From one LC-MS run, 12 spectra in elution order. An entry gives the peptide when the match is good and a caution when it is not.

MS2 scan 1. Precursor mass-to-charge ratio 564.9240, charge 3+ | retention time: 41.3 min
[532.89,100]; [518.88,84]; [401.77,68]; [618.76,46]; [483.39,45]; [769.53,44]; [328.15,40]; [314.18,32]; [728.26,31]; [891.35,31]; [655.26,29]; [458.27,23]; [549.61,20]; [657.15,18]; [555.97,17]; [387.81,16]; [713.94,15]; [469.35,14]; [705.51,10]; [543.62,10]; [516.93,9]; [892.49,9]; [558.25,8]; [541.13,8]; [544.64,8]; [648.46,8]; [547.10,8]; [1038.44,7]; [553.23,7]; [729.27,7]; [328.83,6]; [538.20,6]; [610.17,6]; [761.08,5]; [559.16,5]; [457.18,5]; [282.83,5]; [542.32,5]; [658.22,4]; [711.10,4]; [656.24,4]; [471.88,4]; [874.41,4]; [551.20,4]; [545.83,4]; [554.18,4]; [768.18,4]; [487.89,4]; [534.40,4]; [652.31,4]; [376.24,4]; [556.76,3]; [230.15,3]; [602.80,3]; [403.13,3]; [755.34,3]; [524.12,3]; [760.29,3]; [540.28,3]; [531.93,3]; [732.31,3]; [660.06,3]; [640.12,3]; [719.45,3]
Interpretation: (+229.16)-AGC(+57.02)HFYAVC(+57.02)NQH
Probability: 99%
Bond coverage: 7 of 11
Observed mass: 1691.750 Da
Interpreted peaks:
  518.88 b7++
  401.77 b5++
  483.39 b6++
  769.53 b11++
  328.15 b4++
  728.26 y6
  891.35 y7
  655.26 b4
  657.15 y5
  705.51 b10++
  892.49 y7 13C
  558.25 y4
  541.13 y4-NH3
  1038.44 y8
  729.27 y6 13C
  658.22 y5 13C
  656.24 b4 13C

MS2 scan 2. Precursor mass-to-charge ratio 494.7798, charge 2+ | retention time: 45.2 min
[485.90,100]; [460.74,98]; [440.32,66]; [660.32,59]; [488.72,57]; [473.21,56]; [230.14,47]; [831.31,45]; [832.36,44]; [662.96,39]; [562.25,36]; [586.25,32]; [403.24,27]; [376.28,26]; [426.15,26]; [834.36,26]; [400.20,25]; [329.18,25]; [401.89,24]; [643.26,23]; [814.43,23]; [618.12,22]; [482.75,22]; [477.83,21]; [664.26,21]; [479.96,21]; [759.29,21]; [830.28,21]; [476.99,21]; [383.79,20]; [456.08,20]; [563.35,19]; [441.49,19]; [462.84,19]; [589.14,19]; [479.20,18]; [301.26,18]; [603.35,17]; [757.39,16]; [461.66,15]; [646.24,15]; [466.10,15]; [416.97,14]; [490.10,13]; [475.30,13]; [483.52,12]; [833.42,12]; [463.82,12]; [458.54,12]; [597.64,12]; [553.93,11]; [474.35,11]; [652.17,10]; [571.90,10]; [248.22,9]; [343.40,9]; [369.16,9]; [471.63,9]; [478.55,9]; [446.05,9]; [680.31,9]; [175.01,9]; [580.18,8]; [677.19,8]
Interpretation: (+229.16)-VAWGNGR
Probability: 99%
Bond coverage: 5 of 6
Observed mass: 987.545 Da
Interpreted peaks:
  485.90 precursor-H2O++
  660.32 y6
  586.25 b3
  403.24 y4
  400.20 b2
  329.18 b1
  643.26 b4 or y6-NH3
  814.43 b6
  589.14 y5
  301.26 a1
  757.39 b5
  175.01 y1

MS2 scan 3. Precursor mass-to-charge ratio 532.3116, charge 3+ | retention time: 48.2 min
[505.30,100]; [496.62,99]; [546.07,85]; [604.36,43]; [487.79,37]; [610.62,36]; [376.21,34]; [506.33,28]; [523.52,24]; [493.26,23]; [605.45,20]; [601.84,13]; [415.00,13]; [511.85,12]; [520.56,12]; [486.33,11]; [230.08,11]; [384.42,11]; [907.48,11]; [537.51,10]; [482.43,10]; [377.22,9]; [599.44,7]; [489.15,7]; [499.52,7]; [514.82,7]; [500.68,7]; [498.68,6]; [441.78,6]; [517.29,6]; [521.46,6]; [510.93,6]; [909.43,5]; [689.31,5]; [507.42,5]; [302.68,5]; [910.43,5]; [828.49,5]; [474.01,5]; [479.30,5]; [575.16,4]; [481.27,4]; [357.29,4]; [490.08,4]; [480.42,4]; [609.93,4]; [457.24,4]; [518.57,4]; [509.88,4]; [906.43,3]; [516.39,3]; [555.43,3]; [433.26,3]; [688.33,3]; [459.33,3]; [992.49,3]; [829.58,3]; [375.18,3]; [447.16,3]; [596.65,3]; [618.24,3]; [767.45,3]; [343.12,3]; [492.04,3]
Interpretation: K(+229.16)QINDYVEK(+229.16)
Probability: 90%
Bond coverage: 7 of 8
Observed mass: 1593.913 Da
Interpreted peaks:
  505.30 y2
  496.62 b6++
  546.07 b7++
  604.36 y3
  610.62 b8++
  376.21 y1
  506.33 y2 13C
  605.45 y3 13C
  415.00 b5++
  486.33 b2
  384.42 y4++
  377.22 y1 13C
  599.44 b3
  441.78 y5++
  828.49 b5
  357.29 b4++
  555.43 y7++
  829.58 b5 13C
  767.45 y4

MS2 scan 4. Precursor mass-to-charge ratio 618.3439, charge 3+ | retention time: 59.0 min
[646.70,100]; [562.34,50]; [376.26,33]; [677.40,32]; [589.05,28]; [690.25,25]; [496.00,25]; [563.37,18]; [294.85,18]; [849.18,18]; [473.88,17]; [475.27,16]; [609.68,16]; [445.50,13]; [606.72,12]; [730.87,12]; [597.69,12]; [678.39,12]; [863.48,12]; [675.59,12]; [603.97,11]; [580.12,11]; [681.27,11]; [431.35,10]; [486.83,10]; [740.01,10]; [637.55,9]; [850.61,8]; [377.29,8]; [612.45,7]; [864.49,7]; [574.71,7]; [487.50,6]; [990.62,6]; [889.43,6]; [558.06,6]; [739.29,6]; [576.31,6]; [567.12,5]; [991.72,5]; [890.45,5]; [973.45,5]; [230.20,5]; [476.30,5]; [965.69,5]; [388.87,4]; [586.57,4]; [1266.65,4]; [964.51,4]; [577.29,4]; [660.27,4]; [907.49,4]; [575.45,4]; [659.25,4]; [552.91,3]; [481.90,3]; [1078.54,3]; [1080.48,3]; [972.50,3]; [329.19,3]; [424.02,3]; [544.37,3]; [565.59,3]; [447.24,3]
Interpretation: (+229.16)-RSDTSLTWN(+0.98)SVK(+229.16)
Probability: 90%
Bond coverage: 8 of 11
Observed mass: 1852.010 Da
Interpreted peaks:
  646.70 b9++
  562.34 y3
  376.26 y1
  677.40 y4
  589.05 b8++
  496.00 b7++
  563.37 y3 13C
  294.85 b3++
  473.88 y6-H2O++
  475.27 y2
  445.50 b6++
  730.87 b11-NH3++ or b11-H2O++
  678.39 y4 13C
  863.48 y5
  681.27 b10-NH3++ or b10-H2O++
  486.83 b7-H2O++
  637.55 b9-H2O++
  377.29 y1 13C
  864.49 y5 13C
  990.62 b7
  889.43 b6
  739.29 b11++
  476.30 y2 13C
  388.87 b5++
  964.51 y6
  972.50 b7-H2O
  544.37 y3-H2O

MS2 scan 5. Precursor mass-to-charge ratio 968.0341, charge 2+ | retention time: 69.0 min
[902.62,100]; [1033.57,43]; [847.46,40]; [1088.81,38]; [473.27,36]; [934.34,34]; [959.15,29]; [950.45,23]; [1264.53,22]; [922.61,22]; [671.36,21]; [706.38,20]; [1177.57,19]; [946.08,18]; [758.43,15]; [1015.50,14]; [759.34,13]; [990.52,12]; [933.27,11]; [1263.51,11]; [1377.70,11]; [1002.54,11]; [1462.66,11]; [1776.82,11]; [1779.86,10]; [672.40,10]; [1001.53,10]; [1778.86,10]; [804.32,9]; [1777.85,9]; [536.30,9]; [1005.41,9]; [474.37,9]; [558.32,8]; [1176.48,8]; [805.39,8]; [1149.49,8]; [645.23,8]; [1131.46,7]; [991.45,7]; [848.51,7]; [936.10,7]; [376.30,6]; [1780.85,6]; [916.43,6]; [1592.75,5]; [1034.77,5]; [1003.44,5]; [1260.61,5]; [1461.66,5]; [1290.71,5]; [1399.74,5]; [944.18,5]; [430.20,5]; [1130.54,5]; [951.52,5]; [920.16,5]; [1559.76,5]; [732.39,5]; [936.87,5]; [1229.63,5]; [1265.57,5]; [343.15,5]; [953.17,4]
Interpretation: (+229.16)-SLQSSDSVPVGLC(+57.02)K(+229.16)
Probability: 99%
Bond coverage: 11 of 13
Observed mass: 1934.054 Da
Interpreted peaks:
  902.62 y6
  1033.57 b8
  847.46 b6
  1088.81 y8
  934.34 b7
  959.15 precursor-H2O++
  706.38 y4
  1015.50 b8-H2O
  1377.70 y11
  1001.53 y7
  536.30 y2
  558.32 b3
  645.23 b4
  848.51 b6 13C
  376.30 y1
  916.43 b7-H2O
  1034.77 b8 13C
  1290.71 y10
  1399.74 b12
  430.20 b2
  1130.54 b9
  1559.76 b13
  732.39 b5
  1229.63 b10

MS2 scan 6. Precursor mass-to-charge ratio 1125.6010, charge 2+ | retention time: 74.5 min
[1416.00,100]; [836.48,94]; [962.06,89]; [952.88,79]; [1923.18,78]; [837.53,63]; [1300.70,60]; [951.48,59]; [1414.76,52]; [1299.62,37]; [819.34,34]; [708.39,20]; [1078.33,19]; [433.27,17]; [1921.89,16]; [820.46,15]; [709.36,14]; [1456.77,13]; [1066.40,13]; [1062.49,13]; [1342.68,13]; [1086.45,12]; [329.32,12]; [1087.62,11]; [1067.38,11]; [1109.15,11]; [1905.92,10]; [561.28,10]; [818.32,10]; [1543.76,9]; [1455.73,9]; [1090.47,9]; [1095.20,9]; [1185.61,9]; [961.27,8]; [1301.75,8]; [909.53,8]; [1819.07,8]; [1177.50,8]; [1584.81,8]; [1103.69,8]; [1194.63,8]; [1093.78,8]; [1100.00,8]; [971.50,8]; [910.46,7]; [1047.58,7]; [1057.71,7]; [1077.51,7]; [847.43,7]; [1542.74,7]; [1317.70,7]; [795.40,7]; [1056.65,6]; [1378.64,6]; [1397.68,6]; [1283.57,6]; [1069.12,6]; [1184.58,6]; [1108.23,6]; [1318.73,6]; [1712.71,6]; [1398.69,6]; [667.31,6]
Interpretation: (+229.16)-VPLQQNFQDN(+0.98)QFQGK(+229.16)
Probability: 99%
Bond coverage: 11 of 14
Observed mass: 2249.187 Da
Interpreted peaks:
  836.48 y5
  837.53 y5 13C
  951.48 y6
  1414.76 b10
  1299.62 b9
  708.39 y4
  433.27 y2
  1921.89 y14
  1066.40 y7
  329.32 b1
  1067.38 y7 13C
  561.28 y3
  1455.73 y10
  961.27 y14++
  909.53 b6
  1177.50 y8-NH3
  1194.63 y8
  847.43 y12-H2O++
  1542.74 b11
  795.40 b5
  1056.65 b7
  1397.68 b10-NH3
  1184.58 b8
  1398.69 b10-NH3 13C
  667.31 b4

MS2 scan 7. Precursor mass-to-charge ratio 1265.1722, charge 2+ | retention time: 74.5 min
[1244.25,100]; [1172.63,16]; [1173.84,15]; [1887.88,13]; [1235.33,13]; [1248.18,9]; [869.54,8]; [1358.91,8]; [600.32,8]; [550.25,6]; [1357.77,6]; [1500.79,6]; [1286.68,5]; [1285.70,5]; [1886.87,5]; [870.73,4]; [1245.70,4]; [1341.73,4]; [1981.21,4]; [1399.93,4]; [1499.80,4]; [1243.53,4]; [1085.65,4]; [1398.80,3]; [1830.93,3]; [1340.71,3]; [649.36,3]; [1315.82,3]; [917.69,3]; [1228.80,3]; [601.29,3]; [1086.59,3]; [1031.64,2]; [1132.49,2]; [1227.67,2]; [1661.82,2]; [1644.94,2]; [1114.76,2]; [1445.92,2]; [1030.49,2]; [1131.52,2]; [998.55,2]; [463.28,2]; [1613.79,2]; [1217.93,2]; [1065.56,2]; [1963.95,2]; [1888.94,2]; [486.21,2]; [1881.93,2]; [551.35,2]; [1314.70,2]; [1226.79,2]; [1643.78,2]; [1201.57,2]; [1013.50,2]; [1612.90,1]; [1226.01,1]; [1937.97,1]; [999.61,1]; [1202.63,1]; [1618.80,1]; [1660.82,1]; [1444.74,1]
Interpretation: (+229.16)-QGAR(+0.98)GGC(+57.02)ITLISSEGYVSSK(+229.16)
Probability: 85%
Bond coverage: 11 of 19
Observed mass: 2528.330 Da
Interpreted peaks:
  1172.63 y9
  869.54 y6
  550.25 y3
  1357.77 b11
  1285.70 y10
  1886.87 y16
  870.73 y6 13C
  1499.80 y12
  1085.65 y8
  1398.80 y11
  1340.71 b11-NH3
  649.36 y4
  1227.67 b10-NH3
  1030.49 b8
  1131.52 b9
  998.55 y7
  463.28 y2
  551.35 y3 13C
  1013.50 b8-NH3
  999.61 y7 13C
  1660.82 b14

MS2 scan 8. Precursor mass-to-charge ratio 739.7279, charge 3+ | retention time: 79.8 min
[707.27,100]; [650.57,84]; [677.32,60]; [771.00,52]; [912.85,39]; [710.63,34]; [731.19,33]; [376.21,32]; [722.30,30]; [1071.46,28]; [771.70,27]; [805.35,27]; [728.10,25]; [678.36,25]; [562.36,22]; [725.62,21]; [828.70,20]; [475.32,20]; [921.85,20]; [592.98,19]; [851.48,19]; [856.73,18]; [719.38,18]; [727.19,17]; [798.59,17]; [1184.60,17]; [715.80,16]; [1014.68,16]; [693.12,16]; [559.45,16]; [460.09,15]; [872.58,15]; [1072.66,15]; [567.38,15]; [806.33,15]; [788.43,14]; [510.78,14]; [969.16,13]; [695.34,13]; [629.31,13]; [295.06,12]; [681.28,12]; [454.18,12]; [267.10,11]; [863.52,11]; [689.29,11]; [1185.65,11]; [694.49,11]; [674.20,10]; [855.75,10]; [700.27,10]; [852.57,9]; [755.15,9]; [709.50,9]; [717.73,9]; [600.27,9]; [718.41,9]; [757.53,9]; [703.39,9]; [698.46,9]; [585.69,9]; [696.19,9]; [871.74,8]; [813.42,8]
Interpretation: (+229.16)-HFN(+0.98)ALGGWGELQN(+0.98)SVK(+229.16)
Probability: 90%
Bond coverage: 10 of 15
Observed mass: 2216.162 Da
Interpreted peaks:
  707.27 b11++
  650.57 b10++
  677.32 y4
  771.00 b12++
  912.85 b15-H2O++ or b15-NH3++
  376.21 y1
  805.35 y5
  678.36 y4 13C
  562.36 y3
  475.32 y2
  806.33 y5 13C
  629.31 b3
  700.27 b4
  585.69 b9++
  813.42 b5

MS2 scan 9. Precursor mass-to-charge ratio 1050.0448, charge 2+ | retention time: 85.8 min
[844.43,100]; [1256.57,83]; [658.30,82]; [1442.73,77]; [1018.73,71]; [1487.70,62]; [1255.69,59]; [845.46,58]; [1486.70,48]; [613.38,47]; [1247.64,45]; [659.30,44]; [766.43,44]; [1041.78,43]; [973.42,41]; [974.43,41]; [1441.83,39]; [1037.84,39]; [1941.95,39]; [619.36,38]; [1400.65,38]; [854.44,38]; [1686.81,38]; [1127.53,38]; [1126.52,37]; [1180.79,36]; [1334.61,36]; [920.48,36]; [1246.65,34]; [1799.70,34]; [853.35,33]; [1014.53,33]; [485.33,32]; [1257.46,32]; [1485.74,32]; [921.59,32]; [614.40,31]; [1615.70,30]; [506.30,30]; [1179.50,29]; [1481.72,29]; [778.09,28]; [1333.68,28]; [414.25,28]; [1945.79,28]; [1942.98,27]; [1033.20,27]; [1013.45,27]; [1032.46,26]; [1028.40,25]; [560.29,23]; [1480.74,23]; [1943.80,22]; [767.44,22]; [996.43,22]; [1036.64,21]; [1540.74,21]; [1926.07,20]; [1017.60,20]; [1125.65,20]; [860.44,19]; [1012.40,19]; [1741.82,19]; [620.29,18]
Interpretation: (+229.16)-ALAQSGQQLEWPEAWR
Probability: 85%
Bond coverage: 7 of 15
Observed mass: 2098.075 Da
Interpreted peaks:
  844.43 y6
  658.30 y5
  1255.69 b10
  845.46 y6 13C
  1486.70 y12
  613.38 b4
  659.30 y5 13C
  973.42 y7
  1441.83 b11
  1126.52 b9
  485.33 b3
  414.25 b2
  1013.45 b8
  996.43 b8-NH3

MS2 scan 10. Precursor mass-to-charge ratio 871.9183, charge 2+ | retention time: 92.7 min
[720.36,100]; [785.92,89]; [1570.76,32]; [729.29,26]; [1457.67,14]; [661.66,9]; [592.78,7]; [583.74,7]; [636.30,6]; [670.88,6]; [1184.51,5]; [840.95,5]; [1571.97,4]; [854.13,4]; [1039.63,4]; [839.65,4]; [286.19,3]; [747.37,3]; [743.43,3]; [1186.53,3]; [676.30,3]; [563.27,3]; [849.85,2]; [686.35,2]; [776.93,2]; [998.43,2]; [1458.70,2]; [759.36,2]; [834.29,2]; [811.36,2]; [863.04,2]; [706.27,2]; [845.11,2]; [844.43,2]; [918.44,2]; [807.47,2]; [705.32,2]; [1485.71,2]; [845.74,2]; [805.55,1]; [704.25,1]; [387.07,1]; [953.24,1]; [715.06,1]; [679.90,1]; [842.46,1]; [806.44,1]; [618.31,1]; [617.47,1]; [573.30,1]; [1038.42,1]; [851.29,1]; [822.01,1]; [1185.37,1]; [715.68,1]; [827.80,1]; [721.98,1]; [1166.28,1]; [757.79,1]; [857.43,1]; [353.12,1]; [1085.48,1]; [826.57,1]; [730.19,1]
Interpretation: (+229.16)-DLC(+57.02)GC(+57.02)YSVSSVLPG
Probability: 90%
Bond coverage: 4 of 13
Observed mass: 1741.822 Da
Interpreted peaks:
  1570.76 b12
  1457.67 b11
  1184.51 b8
  286.19 y3
  998.43 b6
  1458.70 b11 13C
  1185.37 b8 13C

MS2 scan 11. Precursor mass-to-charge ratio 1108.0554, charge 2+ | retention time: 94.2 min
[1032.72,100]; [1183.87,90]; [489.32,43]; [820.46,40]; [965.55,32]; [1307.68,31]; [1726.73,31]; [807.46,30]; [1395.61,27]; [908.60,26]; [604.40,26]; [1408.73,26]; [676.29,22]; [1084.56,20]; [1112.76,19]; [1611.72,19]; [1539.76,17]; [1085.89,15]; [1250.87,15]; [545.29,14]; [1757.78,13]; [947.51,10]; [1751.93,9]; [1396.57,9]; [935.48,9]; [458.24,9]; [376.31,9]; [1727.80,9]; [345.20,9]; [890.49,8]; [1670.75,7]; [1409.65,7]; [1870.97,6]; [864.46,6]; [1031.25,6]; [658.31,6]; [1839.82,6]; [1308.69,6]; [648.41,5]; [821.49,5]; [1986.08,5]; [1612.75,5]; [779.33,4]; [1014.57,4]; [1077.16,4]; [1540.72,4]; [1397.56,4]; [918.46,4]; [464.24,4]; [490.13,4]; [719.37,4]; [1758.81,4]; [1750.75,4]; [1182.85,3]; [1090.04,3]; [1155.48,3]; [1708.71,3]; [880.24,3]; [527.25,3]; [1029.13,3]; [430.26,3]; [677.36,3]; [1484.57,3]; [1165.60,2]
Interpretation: (+229.16)-DISMMTGFAPDTDDLK(+229.16)
Probability: 99%
Bond coverage: 14 of 15
Observed mass: 2214.096 Da
Interpreted peaks:
  1032.72 y7
  489.32 y2
  820.46 y5
  965.55 b7
  1307.68 y10
  1726.73 b14
  807.46 b5
  1395.61 b11
  908.60 b6
  604.40 y3
  1408.73 y11
  676.29 b4
  1084.56 a8
  1611.72 b13
  1539.76 y12
  545.29 b3
  1757.78 y14
  947.51 b7-H2O
  1396.57 b11 13C
  935.48 y6
  458.24 b2
  376.31 y1
  1727.80 b14 13C
  345.20 b1
  890.49 b6-H2O
  1670.75 y13
  1409.65 y11 13C
  1870.97 y15
  658.31 b4-H2O
  1839.82 b15
  1308.69 y10 13C
  648.41 a4
  821.49 y5 13C
  1612.75 b13 13C
  779.33 a5
  1014.57 y7-H2O
  1540.72 y12 13C
  918.46 y6-NH3
  490.13 y2 13C
  719.37 y4
  1758.81 y14 13C
  1708.71 b14-H2O
  527.25 b3-H2O
  430.26 a2
  677.36 b4 13C
  1165.60 b9-H2O

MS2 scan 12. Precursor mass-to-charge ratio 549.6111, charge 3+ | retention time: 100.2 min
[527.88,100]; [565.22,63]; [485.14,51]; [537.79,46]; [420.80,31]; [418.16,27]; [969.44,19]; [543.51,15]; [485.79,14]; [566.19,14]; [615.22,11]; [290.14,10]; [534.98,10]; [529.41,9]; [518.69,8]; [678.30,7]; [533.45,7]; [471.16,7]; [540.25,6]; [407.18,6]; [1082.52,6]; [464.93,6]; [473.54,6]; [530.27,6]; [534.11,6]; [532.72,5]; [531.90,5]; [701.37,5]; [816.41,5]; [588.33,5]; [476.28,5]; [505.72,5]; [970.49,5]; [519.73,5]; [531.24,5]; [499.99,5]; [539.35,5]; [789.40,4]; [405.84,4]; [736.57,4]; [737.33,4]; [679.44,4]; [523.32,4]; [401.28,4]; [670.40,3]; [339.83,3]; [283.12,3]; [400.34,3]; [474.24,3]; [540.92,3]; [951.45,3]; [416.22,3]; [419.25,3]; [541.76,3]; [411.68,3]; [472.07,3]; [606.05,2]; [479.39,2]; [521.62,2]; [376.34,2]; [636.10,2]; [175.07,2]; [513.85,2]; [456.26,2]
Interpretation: none found
Observed mass: 1645.811 Da

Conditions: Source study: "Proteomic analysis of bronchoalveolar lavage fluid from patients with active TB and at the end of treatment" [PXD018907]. Biological source: Homo sapiens. Exploratory study of the host proteome in bronchoalveolar lavage fluid supernatant from tuberculosis patients, comparing active pretreatment TB cases with clinically cured patients at the end of standard 6-month therapy (one of whom later relapsed). All ten patient samples were multiplexed in a single TMT 10-plex set and fractionated into 10 fractions before LC-MS. Experimental condition: material: bronchoalveolar lavage fluid supernatant; mixed groups: active TB pretreatment and end of treatment in one TMT set; extract: albumin and IgG depleted, C18 StageTip fractionated peptides; fraction: fraction 5. The protease used was trypsin. Instrument: Orbitrap Fusion Lumos, CID. Low-resolution MS/MS; allow 0.5 m/z on fragment masses.